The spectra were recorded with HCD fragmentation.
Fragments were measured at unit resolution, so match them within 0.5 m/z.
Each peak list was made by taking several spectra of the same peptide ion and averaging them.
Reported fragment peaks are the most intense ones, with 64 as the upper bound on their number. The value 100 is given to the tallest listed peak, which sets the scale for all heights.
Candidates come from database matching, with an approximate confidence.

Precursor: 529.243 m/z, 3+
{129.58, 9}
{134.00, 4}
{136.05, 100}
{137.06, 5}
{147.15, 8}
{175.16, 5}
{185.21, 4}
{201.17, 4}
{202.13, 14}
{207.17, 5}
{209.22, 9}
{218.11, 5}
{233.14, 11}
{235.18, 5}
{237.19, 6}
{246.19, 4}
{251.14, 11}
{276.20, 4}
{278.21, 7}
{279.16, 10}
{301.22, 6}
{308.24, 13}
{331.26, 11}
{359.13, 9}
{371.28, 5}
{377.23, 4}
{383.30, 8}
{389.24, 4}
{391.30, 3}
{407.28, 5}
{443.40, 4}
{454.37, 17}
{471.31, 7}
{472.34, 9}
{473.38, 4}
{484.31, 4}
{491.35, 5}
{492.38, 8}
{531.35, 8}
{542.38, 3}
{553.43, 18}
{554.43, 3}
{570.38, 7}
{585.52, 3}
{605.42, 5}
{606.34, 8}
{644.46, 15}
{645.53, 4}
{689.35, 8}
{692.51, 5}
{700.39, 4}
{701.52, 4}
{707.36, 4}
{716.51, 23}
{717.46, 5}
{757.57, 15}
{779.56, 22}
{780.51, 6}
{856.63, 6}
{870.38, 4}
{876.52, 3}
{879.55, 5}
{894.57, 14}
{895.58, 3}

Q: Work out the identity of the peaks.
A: 147.15 = y1 +K | 383.30 = y3 +HV | 454.37 = y4 +A | 553.43 = y5 +V | 716.51 = y6 +Y | 359.13 = y6++ | 879.55 = y7 +Y | 218.11 = b2 +C(cam)G | 331.26 = b3 +L | 606.34 = b5 +C(cam)D | 707.36 = b6 +T | 870.38 = b7 +Y | 689.35 = b6-H2O | 136.05 = imm(Y) | 554.43 = y5 13C | 717.46 = y6 13C

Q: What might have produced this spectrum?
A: C(cam)GLC(cam)DTYYVAHVK
Chance of being right: 0.99

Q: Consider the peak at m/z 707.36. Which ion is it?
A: m/z 707.36 is assigned as b6, that is, the first 6 residues (CGLCDT), charge 1+.